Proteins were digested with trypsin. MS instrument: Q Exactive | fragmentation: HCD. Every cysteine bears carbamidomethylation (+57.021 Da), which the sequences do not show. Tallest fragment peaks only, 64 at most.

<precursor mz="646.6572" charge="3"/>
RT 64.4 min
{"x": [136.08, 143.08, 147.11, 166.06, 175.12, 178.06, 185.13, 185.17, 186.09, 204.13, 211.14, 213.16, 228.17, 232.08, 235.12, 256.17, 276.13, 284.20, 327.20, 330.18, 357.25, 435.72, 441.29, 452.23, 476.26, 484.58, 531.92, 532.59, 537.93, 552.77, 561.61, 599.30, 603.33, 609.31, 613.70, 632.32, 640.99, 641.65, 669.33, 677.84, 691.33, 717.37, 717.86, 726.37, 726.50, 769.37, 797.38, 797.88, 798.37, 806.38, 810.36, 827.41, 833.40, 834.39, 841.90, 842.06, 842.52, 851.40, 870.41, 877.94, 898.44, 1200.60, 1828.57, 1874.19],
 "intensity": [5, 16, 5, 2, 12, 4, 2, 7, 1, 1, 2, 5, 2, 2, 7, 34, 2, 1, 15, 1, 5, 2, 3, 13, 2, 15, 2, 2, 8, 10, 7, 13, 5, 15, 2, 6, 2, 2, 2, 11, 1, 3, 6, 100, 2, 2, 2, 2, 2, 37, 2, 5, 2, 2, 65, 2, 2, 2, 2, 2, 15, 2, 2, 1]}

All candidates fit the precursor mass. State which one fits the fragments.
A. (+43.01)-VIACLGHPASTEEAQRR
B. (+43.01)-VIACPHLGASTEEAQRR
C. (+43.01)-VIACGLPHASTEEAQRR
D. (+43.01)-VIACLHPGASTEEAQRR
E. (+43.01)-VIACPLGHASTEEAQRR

(B)

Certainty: 85%
Fragment assignments:
726.37: y13^2
841.90: y15^2
806.38: y14^2
256.17: b2
143.08: b1
327.20: b3
609.31: y11^2
898.44: y16^2
599.30: y16^3
175.12: y1
677.84: y12^2
552.77: y10^2
537.93: y14^3
561.61: y15^3
235.12: internal PH
717.86: y13-NH3^2
717.37: y13-H2O^2
797.88: y14-H2O^2 iso1
232.08: internal AC
228.17: a2
669.33: y12-NH3^2
640.99: precursor-NH3^3
797.38: y14-H2O^2
476.26: internal PHLGA
185.13: internal IA
1200.60: y11-NH3
330.18: y5^2